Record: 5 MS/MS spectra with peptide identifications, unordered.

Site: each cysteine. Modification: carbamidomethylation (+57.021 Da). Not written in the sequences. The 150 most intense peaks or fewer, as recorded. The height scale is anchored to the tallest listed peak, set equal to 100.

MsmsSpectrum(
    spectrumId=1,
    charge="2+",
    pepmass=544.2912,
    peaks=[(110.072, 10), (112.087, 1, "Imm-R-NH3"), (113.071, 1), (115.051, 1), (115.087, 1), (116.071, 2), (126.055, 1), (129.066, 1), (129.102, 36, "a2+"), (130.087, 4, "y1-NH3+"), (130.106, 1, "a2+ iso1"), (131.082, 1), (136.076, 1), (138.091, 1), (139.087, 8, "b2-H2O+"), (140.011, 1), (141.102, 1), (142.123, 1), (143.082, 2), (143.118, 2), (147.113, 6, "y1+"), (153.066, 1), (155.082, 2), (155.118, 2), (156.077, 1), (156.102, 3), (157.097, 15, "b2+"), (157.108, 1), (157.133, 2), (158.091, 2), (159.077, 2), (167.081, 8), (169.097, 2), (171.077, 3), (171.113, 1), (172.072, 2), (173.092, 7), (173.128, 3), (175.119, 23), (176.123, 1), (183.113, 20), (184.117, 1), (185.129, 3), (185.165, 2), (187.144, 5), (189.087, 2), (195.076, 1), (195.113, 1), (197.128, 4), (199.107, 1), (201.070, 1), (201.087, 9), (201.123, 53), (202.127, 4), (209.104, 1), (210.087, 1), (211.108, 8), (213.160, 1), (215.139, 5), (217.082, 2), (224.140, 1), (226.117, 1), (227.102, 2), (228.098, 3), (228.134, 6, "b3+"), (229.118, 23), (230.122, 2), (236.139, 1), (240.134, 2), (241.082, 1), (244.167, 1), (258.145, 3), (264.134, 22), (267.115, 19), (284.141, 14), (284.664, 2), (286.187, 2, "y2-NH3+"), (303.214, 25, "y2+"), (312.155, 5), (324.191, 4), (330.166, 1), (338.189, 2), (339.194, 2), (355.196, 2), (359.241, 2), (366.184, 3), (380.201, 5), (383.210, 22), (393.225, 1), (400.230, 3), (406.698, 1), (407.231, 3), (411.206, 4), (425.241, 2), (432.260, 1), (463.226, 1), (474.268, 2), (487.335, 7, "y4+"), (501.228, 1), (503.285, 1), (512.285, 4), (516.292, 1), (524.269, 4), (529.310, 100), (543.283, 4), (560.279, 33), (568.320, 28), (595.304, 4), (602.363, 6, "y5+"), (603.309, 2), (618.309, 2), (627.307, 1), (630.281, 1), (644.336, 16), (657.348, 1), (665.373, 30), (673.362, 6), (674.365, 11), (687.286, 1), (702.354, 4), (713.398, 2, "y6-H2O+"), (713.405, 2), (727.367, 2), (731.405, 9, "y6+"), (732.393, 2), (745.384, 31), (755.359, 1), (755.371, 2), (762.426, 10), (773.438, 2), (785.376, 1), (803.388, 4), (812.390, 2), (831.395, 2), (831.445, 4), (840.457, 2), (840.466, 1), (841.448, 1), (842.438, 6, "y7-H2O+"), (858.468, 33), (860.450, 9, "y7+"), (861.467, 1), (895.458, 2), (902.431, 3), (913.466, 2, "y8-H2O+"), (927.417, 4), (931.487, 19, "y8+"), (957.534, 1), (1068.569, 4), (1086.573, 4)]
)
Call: GVAEEDALRK [99%]
Calculated mass: 1086.5669 Da | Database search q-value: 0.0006 | Neutral mass: 1086.568 Da

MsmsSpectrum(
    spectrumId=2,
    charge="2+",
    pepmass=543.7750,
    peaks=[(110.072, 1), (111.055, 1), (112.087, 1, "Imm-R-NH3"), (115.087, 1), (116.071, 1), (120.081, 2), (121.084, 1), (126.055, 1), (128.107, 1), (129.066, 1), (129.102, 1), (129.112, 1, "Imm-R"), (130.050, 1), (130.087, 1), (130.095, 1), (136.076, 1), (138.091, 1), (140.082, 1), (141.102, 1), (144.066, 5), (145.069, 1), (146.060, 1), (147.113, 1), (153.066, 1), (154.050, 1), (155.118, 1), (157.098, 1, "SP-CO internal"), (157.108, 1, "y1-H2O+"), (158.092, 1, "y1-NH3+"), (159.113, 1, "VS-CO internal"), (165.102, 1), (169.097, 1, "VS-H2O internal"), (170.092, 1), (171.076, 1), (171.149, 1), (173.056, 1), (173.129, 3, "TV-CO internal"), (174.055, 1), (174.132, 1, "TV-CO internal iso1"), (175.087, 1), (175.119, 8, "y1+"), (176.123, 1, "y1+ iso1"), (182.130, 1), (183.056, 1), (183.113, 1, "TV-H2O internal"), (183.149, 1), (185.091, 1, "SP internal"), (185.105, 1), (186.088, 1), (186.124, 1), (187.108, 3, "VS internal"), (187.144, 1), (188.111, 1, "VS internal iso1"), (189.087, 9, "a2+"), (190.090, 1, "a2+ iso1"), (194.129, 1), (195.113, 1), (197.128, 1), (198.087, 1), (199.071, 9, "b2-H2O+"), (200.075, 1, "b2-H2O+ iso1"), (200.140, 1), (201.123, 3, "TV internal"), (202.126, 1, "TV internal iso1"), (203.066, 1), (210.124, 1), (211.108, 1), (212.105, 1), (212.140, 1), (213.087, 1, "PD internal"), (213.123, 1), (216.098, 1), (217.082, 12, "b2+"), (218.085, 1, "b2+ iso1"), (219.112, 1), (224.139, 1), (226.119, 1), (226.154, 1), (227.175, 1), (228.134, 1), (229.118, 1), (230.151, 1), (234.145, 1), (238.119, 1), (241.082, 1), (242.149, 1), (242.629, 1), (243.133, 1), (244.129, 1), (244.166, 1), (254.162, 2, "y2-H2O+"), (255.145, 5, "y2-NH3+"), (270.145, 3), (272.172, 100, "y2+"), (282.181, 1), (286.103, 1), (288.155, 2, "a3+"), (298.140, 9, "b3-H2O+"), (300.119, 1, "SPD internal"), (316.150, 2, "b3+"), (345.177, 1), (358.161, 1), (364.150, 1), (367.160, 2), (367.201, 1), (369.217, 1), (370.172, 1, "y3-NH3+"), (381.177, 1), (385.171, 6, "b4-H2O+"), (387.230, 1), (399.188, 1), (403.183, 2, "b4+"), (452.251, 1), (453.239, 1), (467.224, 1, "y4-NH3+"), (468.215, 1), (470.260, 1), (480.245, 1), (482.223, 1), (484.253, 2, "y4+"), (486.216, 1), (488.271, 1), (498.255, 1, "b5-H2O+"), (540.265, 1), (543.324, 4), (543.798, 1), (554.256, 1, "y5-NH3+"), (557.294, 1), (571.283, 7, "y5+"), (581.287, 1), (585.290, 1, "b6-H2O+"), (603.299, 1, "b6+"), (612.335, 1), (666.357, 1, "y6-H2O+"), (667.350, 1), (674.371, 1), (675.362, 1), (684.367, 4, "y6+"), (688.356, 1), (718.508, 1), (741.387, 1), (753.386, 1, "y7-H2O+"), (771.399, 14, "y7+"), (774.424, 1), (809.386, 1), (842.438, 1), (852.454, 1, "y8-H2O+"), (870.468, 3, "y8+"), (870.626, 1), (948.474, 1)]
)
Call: DTVSLSPDPR [99%]
Calculated mass: 1085.5353 Da | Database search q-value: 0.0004 | Protein match: Nuclear protein localization protein 4 homolog isoform X1 (LOC118264773, A0A2H1V6G3) | Neutral mass: 1085.535 Da

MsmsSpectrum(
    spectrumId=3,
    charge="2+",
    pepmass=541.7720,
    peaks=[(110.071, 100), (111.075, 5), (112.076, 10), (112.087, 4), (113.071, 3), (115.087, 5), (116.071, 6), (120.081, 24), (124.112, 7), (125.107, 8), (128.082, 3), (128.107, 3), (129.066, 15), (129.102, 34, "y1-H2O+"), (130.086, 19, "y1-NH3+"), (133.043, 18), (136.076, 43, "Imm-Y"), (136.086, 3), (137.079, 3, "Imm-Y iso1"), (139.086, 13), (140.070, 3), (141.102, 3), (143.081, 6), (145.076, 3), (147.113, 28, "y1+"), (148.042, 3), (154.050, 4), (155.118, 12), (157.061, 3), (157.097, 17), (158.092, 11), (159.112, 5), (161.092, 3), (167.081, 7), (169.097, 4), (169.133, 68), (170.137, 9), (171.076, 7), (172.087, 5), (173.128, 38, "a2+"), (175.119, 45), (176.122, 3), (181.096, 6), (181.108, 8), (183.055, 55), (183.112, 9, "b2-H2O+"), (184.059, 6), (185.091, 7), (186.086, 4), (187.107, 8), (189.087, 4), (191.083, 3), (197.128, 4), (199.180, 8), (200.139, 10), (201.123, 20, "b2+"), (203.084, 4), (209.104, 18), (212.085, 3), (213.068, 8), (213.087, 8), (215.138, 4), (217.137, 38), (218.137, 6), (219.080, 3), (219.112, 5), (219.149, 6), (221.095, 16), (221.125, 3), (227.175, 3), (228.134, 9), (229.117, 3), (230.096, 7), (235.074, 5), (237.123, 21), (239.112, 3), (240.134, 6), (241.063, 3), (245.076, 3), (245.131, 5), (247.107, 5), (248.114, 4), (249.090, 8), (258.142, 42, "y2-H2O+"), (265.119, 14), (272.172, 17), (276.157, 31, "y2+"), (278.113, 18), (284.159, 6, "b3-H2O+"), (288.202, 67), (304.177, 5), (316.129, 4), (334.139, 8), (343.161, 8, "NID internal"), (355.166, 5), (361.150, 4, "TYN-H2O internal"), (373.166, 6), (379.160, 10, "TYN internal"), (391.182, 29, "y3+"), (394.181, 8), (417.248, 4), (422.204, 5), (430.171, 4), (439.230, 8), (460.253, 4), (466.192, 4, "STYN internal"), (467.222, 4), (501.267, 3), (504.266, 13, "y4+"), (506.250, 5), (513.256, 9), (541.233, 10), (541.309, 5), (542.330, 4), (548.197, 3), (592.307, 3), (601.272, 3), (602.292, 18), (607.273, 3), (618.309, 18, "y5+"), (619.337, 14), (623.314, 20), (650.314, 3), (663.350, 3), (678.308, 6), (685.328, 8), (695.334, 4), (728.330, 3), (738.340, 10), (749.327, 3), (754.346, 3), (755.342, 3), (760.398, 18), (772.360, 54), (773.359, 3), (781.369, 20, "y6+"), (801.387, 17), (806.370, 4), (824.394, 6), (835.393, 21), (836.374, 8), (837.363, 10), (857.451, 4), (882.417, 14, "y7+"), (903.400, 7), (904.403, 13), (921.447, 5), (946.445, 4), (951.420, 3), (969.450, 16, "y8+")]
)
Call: LSTYNIDEK [99%]
Calculated mass: 1081.5292 Da | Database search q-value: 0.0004 | Protein match: UV excision repair protein RAD23 (LOC118267122, A0A2H1W996) | Neutral mass: 1081.529 Da

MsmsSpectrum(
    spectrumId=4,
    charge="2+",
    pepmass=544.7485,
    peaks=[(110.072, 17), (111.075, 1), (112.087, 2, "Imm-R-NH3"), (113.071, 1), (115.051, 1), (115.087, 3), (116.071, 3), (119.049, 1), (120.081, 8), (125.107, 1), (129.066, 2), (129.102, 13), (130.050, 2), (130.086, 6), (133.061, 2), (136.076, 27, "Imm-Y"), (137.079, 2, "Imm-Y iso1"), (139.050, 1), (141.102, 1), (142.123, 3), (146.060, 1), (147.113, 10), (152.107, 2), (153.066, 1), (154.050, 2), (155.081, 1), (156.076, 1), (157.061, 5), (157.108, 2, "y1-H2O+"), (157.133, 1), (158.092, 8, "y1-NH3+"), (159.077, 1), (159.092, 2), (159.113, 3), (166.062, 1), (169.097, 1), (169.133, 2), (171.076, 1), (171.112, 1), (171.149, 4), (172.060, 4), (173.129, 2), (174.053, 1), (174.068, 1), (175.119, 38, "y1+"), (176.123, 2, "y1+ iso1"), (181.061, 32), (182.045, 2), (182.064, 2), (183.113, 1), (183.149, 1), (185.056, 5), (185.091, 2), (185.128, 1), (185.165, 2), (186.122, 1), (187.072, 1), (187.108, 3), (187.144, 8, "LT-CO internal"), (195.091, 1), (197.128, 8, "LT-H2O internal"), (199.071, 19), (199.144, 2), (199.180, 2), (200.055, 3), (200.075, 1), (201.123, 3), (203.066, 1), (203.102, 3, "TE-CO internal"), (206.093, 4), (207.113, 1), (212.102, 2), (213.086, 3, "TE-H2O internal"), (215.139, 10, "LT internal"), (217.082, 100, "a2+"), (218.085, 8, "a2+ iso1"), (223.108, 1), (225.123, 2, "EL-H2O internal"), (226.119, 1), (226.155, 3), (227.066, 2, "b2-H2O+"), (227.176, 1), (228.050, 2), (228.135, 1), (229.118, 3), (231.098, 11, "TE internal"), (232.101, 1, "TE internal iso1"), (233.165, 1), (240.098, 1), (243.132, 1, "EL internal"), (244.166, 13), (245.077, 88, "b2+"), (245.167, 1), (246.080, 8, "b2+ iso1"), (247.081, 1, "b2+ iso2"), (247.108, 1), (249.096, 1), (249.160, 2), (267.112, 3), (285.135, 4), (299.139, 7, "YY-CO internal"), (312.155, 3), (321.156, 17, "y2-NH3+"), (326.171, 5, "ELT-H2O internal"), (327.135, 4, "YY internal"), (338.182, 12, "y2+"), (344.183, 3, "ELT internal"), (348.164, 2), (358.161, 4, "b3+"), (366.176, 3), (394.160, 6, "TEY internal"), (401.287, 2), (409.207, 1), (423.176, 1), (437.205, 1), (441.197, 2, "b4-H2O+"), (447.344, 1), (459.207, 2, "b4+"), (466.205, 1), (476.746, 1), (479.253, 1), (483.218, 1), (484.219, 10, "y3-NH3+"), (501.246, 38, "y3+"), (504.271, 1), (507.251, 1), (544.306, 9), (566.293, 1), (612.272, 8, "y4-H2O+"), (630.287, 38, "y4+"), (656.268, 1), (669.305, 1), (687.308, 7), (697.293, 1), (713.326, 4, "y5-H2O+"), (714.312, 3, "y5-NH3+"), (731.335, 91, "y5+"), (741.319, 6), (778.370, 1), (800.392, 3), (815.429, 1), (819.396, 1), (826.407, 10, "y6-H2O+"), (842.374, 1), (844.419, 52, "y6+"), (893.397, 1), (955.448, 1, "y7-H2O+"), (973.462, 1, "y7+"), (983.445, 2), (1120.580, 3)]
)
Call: DELTEYYR [99%]
Calculated mass: 1087.4822 Da | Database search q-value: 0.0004 | Neutral mass: 1087.482 Da

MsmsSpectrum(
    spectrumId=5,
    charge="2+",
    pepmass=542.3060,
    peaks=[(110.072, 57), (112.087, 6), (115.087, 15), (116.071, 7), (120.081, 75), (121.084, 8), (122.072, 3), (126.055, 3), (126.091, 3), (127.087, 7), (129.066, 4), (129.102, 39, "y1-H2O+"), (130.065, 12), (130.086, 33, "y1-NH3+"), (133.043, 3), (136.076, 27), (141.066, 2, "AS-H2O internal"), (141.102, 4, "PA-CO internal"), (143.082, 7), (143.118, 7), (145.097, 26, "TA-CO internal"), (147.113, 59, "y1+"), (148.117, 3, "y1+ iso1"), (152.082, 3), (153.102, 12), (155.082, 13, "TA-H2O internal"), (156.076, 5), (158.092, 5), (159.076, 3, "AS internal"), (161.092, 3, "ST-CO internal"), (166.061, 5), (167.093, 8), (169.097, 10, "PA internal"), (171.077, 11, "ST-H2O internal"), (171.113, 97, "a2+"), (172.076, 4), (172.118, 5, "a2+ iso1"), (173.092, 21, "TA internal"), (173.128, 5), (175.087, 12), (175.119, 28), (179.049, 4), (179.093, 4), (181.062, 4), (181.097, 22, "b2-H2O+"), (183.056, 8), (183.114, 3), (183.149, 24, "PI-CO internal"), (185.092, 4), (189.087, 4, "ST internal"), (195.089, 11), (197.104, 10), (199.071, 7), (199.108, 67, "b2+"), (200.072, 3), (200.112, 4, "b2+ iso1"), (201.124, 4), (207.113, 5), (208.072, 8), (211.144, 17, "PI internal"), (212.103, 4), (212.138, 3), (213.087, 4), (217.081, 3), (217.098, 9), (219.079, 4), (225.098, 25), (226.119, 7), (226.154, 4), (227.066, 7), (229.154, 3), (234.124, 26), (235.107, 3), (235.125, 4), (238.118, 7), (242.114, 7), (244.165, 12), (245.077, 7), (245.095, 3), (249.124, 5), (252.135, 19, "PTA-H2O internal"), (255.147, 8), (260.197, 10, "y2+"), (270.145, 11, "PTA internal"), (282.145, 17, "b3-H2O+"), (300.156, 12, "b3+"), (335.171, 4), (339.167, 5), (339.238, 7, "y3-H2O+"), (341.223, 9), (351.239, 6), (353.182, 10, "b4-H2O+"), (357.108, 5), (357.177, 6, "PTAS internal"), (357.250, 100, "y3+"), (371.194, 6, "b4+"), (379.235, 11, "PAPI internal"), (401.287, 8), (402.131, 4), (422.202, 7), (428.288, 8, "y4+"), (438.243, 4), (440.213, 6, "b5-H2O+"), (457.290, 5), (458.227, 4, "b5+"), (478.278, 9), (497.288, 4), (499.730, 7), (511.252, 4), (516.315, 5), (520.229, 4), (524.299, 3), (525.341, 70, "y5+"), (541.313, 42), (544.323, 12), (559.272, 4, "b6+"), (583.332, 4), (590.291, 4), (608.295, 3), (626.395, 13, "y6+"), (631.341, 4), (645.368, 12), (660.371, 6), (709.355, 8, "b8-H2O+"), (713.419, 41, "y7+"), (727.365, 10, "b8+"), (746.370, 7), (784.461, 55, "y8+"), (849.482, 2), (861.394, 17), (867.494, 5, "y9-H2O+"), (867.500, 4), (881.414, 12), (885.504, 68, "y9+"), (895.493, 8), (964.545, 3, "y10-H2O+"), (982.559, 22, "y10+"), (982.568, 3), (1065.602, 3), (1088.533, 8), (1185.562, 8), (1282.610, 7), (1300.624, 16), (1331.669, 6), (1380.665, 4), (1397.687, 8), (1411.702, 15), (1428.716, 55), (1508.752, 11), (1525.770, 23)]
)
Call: TPTASTPAPIK [99%]
Calculated mass: 1082.5972 Da | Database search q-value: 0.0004 | Protein match: Mediator of DNA damage checkpoint protein 1 (LOC118266838, A0A9R0E560) | Neutral mass: 1082.597 Da

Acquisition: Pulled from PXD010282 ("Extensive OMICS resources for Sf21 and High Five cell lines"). The study covers Spodoptera frugiperda and Trichoplusia ni. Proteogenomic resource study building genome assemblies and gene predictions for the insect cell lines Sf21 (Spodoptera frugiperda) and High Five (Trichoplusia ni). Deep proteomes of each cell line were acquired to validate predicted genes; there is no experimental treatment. Recorded for this sample: strain: Sf21; material: cells; extract: tryptic peptides, high pH reversed-phase prefractionated; method: MaxQuant Andromeda peak list, HCD FTMS. Proteolytic enzyme: trypsin. These are deconvoluted peaks, so an ion of higher charge, the precursor included, can appear at its 1+ m/z.